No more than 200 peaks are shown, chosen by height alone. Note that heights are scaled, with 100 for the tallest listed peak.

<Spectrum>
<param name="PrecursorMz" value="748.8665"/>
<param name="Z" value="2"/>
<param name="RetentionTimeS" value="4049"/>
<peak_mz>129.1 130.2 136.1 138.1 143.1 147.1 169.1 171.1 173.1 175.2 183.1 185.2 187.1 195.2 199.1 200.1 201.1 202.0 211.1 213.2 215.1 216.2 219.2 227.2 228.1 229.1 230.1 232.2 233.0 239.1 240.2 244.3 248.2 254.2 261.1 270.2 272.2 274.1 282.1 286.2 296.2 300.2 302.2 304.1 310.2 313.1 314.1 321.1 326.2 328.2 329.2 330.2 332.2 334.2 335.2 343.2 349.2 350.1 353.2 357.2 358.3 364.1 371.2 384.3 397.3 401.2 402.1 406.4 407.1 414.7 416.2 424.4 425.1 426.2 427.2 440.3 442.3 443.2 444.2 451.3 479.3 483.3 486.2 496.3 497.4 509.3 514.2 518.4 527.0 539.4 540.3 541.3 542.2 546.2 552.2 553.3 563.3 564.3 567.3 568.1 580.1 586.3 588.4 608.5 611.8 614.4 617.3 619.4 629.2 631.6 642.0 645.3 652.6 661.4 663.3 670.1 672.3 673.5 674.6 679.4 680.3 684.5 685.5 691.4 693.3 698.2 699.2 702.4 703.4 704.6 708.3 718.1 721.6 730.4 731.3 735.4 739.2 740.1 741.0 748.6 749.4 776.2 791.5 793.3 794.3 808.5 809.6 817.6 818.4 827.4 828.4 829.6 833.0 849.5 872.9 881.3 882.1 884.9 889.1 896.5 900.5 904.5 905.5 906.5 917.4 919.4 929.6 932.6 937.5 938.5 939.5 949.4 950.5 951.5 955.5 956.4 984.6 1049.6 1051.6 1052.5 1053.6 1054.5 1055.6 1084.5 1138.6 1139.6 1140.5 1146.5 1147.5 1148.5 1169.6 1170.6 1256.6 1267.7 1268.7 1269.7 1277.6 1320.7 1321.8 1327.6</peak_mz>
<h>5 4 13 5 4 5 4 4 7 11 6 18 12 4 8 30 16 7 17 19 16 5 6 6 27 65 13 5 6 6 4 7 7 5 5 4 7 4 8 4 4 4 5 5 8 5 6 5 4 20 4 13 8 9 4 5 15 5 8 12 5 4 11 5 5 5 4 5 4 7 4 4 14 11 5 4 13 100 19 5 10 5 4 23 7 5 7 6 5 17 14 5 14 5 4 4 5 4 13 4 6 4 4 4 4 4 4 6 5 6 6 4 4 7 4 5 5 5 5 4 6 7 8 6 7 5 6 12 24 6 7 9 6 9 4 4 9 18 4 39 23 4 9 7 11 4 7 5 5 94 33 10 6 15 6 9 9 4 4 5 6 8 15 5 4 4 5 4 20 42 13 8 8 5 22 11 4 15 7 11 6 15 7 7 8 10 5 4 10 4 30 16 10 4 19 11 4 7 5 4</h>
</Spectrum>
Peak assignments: 129.1 -> y1-18, 136.1 -> imm(Y), 147.1 -> y1, 211.1 -> b2-18, 229.1 -> b2, 248.2 -> y2, 300.2 -> a3, 310.2 -> b3-18, 328.2 -> b3, 332.2 -> y3-17, 349.2 -> y3, 350.1 -> y3 isotope, 443.2 -> b4, 444.2 -> b4 isotope, 479.3 -> y4-17, 496.3 -> y4, 497.4 -> y4 isotope, 542.2 -> b5, 567.3 -> y5, 568.1 -> y5 isotope, 730.4 -> y6, 731.3 -> y6 isotope, 740.1 -> parent-18(2+), 827.4 -> y7, 828.4 -> y7 isotope, 937.5 -> y8-18, 938.5 -> y8-17, 939.5 -> y8-17 isotope, 955.5 -> y8, 956.4 -> y8 isotope, 1054.5 -> y9, 1055.6 -> y9 isotope, 1169.6 -> y10, 1170.6 -> y10 isotope, 1268.7 -> y11, 1269.7 -> y11 isotope
Peptide: (ac)-ADVDVQPYAFTTK 85% or anything else 15%
Molecular formula: C68H101N15O23 | Matched intensity: 38% | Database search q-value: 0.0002

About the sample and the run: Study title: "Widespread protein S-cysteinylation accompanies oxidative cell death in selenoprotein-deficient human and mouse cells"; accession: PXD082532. Species in the dataset: Homo sapiens and Mus musculus. Recorded for this sample: extract: in-gel tryptic digest. Enzyme used for proteolysis: trypsin. Acquisition details: instrument Orbitrap Fusion Lumos, fragmentation HCD. Fragments were measured at unit resolution, so match them within 0.5 m/z.